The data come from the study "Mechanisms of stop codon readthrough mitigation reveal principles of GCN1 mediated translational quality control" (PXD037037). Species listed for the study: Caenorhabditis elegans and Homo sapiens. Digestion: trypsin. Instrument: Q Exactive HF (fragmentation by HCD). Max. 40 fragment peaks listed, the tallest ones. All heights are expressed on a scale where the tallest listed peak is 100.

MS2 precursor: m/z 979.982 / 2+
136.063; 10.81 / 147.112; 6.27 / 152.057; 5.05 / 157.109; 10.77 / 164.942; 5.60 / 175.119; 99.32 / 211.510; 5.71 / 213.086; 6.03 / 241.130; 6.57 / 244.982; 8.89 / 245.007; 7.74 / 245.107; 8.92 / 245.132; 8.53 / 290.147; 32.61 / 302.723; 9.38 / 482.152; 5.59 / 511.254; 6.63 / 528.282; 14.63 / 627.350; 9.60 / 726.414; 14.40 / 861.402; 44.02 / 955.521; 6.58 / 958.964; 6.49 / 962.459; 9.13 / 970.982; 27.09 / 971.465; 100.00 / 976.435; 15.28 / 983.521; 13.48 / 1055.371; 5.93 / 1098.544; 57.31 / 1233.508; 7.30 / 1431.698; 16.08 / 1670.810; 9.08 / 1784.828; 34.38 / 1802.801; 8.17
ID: RELEVVQEDNQSLEDR (confidence 0.90)
Modifications: none | Chemical formula: C79H131N25O33 | Theoretical neutral mass: 1957.9341 Da | Matched intensity: 78% | Bond coverage: 7 of 15 | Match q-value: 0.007 | Order not shown by the fragments: R1-E4, Q7-E8, N10-E14
Ion assignments:
  157.109 y1-H2O
  175.119 y1
  290.147 y2
  511.254 b4-NH3
  528.282 b4
  627.350 b5
  726.414 b6
  861.402 y7
  955.521 a8
  970.982 parent-H2O++
  971.465 parent-NH3++
  976.435 y8
  983.521 b8
  1098.544 b9
  1431.698 y12
  1784.828 b15